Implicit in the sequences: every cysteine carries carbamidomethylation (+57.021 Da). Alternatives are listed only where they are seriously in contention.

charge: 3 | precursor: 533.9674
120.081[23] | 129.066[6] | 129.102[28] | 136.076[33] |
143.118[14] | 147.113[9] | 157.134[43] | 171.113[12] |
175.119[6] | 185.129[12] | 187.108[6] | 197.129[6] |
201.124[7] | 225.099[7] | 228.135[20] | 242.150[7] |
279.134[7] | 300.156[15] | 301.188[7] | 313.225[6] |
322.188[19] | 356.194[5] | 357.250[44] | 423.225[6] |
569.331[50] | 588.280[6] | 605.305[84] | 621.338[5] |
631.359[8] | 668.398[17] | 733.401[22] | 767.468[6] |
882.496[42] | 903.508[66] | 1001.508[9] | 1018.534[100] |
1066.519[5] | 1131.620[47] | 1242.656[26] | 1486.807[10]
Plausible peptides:
- IGGIQLN[Deamidated]GLKPGEFR [99%]
Mods: deamidation on N7
Chemical formula: C72H118N20O21
Mass error: +1.5 ppm
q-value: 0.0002
Neutral mass: 1598.880 Da
Residues whose order the peaks leave open: I4-Q5, G8-L9, P11-E13
Interpreted peaks: y9 1018.534 | y5 605.305 | y8 903.508 | y10 1131.620 | y11-NH3 1242.656 | Imm-F 120.081 | y6 733.401 | b3 228.135 | y2 322.188 | a2 143.118 | b2 171.113 | y14 1486.807 | y9-NH3 1001.508 | internal IQ 242.150 | y1 175.119 | y5-NH3 588.280 | y11-H2O++ 621.338 | internal GGIQ 356.194

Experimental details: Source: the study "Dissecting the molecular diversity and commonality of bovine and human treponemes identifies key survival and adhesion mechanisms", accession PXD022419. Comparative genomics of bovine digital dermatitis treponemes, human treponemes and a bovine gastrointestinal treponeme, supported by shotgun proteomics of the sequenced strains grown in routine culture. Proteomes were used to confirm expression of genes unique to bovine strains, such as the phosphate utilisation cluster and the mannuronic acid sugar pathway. Sample details: organism: Treponema phagedenis; material: cell pellet. The protein sample was treated with trypsin for digestion. Run on Q Exactive.